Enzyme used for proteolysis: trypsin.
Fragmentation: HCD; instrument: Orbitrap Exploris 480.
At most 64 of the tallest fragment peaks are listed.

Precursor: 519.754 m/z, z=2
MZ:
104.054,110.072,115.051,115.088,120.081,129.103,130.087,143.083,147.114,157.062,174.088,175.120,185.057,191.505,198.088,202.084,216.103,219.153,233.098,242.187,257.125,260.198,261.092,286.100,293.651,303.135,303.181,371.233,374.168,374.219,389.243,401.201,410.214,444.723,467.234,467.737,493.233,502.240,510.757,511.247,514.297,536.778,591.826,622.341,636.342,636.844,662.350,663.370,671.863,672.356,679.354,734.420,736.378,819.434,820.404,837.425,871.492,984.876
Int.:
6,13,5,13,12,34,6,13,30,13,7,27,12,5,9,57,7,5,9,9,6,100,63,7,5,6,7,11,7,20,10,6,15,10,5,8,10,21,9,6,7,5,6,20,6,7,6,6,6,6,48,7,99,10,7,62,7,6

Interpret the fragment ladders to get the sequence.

The precursor ion (m/z 519.754, charge 2+) has a neutral mass of 1037.493 Da.

Take water plus a proton (19.018) as the start and read the y series from the C-terminus:
y1 175.120: +156.102 = R
y2 303.181: +128.061 = Q
y3 374.219: +71.038 = A
y5 622.341: +248.122 = a gap that could be F + T
y6 679.354: +57.013 = G
y7 736.378: +57.024 = G
y8 837.425: +101.047 = T
From: last y ion; to: whole peptide (MH+); difference: 201.08 = a gap that could be N + S

b ladder as read from the N-terminus, with a proton (1.007) as the base:
b2 202.084: +201.077 = a gap that could be N + S
b3 303.135: +101.051 = T

These steps get as far as [201.077]TGG[248.122]AQR, leaving the gaps open.

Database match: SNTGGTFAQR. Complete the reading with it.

SN weighs 201.075, for the gap of 201.077.
TF weighs 248.116, for the gap of 248.122.
Total: 1037.489 Da calculated, 1037.493 Da from the precursor.

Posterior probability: 99%
Annotated peaks: y1 (175.120) | y2 (303.181) | y3 (374.219) | y5 (622.341) | y6 (679.354) | y7 (736.378) | y8 (837.425) | b2 (202.084) | b3 (303.135) | y8-NH3 (820.404) | y8-H2O(2+) (410.214) | y9-H2O(2+) (467.234) | b2-NH3 (185.057) | b3-NH3 (286.100) | a2 (174.088) | prec-H2O(2+) (510.757) | prec-NH3(2+) (511.247) | int(GG) (115.051) | Imm-F (120.081)